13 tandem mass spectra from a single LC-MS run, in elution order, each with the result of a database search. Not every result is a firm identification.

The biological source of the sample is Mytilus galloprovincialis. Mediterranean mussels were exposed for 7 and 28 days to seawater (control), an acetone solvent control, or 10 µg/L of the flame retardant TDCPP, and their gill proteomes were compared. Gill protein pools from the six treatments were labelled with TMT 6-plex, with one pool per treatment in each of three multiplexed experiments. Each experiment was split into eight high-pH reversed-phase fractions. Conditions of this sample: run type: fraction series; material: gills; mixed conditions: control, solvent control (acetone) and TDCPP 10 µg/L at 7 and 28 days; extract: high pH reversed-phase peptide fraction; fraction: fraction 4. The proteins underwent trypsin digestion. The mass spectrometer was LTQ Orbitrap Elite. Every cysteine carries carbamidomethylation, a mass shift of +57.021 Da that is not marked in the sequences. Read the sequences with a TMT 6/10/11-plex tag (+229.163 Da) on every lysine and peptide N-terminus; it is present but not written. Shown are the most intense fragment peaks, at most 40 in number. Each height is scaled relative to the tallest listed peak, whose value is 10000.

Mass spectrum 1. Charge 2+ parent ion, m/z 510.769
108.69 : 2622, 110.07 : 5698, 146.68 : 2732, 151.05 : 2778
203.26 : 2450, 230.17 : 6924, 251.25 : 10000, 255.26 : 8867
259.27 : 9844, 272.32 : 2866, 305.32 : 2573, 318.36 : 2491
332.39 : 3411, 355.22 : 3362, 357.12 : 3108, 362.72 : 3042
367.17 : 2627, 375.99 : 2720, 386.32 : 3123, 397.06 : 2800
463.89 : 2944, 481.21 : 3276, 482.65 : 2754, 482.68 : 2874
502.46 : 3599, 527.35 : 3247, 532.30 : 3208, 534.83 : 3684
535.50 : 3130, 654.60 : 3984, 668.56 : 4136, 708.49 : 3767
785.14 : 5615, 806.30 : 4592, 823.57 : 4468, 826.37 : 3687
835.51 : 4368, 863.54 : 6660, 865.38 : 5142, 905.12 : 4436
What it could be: not identified
Precursor neutral mass: 1019.523 Da

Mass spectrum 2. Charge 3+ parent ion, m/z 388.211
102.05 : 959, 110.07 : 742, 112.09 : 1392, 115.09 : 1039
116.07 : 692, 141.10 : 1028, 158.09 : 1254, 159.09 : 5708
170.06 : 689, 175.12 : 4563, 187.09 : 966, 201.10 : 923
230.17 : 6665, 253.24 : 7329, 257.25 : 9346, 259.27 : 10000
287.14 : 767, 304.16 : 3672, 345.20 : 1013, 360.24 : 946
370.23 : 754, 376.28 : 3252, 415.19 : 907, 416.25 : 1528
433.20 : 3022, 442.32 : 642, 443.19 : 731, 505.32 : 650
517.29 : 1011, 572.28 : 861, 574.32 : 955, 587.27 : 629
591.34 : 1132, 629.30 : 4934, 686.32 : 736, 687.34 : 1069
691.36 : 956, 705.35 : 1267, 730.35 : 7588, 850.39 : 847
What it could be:
1. WTGREER: 0.95
Calculated mass: 1161.6094 Da
Share of listed intensity explained: 49%
Precursor neutral mass: 1161.611 Da
Residues whose order the peaks leave open: none
Fragment annotation: 102.05 -> Imm-E | 112.09 -> Imm-R-NH3 | 158.09 -> y1-NH3+ | 159.09 -> Imm-W | 175.12 -> y1+ | 230.17 -> cleaved tag | 287.14 -> y2-NH3+ | 304.16 -> y2+ | 415.19 -> y3-H2O+ | 416.25 -> b1+ | 433.20 -> y3+ | 517.29 -> b2+ | 572.28 -> y4-NH3+ | 574.32 -> b3+ | 629.30 -> y5-NH3+ | 730.35 -> y6-NH3+

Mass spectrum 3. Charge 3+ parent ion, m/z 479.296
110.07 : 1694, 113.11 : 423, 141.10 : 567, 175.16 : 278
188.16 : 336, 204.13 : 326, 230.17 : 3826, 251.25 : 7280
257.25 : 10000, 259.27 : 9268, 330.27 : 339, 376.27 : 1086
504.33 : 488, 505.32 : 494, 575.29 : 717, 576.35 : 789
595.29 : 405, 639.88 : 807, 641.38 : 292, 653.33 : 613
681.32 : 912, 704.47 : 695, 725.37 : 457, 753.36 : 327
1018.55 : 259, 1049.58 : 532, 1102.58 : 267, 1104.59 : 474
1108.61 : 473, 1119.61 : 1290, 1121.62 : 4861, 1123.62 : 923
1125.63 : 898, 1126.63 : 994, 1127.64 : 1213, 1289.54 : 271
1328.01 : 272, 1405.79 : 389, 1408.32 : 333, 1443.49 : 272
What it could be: no confident match
Precursor neutral mass: 1434.866 Da

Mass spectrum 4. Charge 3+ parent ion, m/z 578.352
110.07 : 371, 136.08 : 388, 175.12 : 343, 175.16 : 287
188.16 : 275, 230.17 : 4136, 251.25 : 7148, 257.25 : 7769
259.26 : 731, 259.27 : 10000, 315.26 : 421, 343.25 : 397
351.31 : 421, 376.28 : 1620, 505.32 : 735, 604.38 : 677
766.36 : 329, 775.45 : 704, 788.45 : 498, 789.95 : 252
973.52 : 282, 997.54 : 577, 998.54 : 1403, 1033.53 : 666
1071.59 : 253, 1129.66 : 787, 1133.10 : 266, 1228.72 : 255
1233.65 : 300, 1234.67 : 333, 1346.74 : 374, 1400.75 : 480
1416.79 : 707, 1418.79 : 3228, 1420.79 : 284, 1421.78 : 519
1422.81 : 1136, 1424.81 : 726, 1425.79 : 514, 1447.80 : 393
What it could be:
1. LKEEGNVEK: 0.90
Calculated mass: 1732.0339 Da
Share of listed intensity explained: 20%
Precursor neutral mass: 1732.034 Da
Residues whose order the peaks leave open: G5-N6
Fragment annotation: 230.17 -> cleaved tag | 315.26 -> a1+ | 343.25 -> b1+ | 376.28 -> y1+ | 505.32 -> y2+ | 604.38 -> y3+ | 775.45 -> y5+ | 1033.53 -> y7+ | 1129.66 -> b6+ | 1228.72 -> b7+

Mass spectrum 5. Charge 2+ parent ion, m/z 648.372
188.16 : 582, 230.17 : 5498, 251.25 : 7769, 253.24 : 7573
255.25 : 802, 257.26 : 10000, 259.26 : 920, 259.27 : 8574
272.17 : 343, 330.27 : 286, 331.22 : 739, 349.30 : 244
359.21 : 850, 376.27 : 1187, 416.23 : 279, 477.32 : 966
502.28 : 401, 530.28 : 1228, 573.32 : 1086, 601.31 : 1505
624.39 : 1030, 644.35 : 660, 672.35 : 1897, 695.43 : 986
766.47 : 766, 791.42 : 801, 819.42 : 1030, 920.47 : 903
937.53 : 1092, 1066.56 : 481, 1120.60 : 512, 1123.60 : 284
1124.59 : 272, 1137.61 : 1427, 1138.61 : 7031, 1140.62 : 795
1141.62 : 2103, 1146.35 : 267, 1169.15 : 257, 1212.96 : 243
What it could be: no reliable match
Precursor neutral mass: 1294.729 Da

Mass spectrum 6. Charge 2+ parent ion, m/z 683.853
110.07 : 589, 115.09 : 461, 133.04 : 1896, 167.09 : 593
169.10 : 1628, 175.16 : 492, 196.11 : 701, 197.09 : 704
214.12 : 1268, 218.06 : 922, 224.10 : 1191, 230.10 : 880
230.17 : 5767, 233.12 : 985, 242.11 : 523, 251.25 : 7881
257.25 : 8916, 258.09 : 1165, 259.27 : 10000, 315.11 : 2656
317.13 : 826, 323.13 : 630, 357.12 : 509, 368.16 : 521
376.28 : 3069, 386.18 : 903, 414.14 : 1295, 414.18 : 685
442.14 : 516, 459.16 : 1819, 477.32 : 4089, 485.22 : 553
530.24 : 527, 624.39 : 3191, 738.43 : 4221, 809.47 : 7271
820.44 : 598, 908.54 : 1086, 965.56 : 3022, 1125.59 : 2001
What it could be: no confident match
Precursor neutral mass: 1365.691 Da

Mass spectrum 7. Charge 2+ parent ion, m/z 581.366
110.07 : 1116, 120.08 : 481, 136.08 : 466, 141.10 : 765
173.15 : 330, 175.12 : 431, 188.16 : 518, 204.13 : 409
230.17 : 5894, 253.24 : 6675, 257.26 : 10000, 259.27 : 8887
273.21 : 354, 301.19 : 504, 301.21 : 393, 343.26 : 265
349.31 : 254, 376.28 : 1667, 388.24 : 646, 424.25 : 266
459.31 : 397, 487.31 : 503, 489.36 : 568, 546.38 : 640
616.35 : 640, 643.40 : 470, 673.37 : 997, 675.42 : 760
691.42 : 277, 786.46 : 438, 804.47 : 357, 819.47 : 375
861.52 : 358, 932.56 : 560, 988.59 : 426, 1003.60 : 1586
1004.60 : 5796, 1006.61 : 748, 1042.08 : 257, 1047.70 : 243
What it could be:
1. ASVEGLK: 0.85
Calculated mass: 1160.7171 Da
Share of listed intensity explained: 25%
Precursor neutral mass: 1160.717 Da
Residues whose order the peaks leave open: none
Fragment annotation: 230.17 -> cleaved tag | 273.21 -> a1+ | 301.21 -> b1+ | 376.28 -> y1+ | 388.24 -> b2+ | 459.31 -> a3+ | 487.31 -> b3+ | 489.36 -> y2+ | 546.38 -> y3+ | 616.35 -> b4+ | 673.37 -> b5+ | 675.42 -> y4+ | 786.46 -> b6+ | 861.52 -> y6+

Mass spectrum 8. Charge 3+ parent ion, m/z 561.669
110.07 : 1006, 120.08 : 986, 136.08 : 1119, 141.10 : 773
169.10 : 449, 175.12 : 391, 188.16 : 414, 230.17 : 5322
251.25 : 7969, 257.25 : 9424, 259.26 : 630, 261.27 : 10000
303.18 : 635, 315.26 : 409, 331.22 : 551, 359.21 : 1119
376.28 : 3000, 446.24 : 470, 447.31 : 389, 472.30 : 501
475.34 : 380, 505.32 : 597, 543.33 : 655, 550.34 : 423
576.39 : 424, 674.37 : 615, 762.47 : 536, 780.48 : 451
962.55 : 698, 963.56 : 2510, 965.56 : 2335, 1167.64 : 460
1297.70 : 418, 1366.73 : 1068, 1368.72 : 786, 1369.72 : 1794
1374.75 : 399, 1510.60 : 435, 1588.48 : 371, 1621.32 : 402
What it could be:
1. ESVFEEKK: 0.40
Precursor neutral mass: 1681.985 Da
Fragment annotation: 120.08 -> Imm-F | 230.17 -> cleaved tag | 331.22 -> a1+ | 359.21 -> b1+ | 376.28 -> y1+ | 446.24 -> b2+ | 674.37 -> b4-H2O+

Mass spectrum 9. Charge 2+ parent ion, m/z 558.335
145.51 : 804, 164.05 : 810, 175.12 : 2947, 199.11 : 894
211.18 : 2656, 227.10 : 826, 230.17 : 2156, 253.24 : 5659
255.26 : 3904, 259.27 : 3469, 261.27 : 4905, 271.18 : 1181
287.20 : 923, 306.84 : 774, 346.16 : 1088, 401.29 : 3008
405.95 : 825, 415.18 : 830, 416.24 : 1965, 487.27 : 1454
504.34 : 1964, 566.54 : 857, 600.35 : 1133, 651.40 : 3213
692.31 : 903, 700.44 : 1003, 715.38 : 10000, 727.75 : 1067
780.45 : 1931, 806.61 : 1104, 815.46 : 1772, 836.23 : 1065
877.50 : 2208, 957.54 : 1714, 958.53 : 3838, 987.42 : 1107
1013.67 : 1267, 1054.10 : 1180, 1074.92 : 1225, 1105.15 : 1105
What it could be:
1. ADALDILR: 0.90
Calculated mass: 1114.6549 Da
Share of listed intensity explained: 34%
Precursor neutral mass: 1114.655 Da
Residues whose order the peaks leave open: none
Fragment annotation: 175.12 -> y1+ | 230.17 -> cleaved tag | 271.18 -> y2-NH3+ | 401.29 -> y3+ | 415.18 -> int. DALD | 416.24 -> b2+ | 487.27 -> b3+ | 600.35 -> b4+ | 700.44 -> y6+ | 715.38 -> b5+ | 815.46 -> y7+

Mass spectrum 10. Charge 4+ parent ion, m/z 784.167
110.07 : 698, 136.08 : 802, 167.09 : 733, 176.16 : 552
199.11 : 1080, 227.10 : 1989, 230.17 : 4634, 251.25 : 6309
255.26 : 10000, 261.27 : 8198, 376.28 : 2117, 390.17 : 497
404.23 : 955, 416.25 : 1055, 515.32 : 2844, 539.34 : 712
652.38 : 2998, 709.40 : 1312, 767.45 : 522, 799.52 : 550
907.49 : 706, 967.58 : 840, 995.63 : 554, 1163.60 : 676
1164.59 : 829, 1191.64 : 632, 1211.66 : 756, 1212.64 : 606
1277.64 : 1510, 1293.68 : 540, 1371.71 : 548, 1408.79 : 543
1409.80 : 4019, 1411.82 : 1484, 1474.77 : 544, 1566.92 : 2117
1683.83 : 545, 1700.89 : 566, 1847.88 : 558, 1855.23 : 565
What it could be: none found
Precursor neutral mass: 3132.639 Da

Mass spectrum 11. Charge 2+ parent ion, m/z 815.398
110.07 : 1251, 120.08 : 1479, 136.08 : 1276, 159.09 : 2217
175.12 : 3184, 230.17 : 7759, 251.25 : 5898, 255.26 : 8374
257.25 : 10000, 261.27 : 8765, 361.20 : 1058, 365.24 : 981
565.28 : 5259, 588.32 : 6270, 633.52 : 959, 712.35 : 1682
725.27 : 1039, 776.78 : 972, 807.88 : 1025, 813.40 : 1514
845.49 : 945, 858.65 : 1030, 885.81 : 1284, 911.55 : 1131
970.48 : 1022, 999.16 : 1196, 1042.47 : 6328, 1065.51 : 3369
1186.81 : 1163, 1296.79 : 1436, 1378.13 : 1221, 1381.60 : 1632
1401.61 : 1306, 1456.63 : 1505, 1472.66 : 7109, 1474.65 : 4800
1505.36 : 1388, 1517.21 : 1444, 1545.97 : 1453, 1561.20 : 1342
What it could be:
1. YGDFTNDINWR: 0.85
Calculated mass: 1628.7786 Da
Share of listed intensity explained: 37%
Precursor neutral mass: 1628.781 Da
Residues whose order the peaks leave open: Y1-D3, N6-D7, I8-N9
Fragment annotation: 120.08 -> Imm-F | 136.08 -> Imm-Y | 159.09 -> Imm-W | 175.12 -> y1+ | 230.17 -> cleaved tag | 361.20 -> y2+ | 365.24 -> a1+ | 565.28 -> b3+ | 588.32 -> y4+ | 712.35 -> b4+ | 813.40 -> b5+ | 1042.47 -> b7+ | 1065.51 -> y8+

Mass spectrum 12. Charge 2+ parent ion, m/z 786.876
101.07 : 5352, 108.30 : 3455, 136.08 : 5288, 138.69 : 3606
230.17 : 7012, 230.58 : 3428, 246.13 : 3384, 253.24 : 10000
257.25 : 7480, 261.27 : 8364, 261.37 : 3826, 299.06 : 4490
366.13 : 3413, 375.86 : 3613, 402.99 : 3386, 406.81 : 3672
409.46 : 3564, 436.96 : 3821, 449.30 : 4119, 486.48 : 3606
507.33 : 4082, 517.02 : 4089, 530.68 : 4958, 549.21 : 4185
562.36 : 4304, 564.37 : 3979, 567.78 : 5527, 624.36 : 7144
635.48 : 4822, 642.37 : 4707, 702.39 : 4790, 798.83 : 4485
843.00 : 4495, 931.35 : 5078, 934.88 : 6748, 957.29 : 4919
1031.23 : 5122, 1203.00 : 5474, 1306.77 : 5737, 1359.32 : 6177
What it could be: no reliable match
Precursor neutral mass: 1571.737 Da

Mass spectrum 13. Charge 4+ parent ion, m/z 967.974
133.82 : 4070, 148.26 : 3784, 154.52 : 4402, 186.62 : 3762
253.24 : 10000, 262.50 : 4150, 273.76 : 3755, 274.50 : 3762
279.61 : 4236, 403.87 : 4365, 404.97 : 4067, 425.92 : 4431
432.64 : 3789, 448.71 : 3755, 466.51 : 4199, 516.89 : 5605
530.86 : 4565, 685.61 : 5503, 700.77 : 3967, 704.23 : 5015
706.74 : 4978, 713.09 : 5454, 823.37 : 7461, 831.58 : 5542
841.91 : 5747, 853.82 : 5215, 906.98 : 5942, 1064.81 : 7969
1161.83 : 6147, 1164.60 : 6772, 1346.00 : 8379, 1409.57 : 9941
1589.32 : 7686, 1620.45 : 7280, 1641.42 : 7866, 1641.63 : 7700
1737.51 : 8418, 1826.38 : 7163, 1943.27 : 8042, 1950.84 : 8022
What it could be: no reliable match
Precursor neutral mass: 3867.867 Da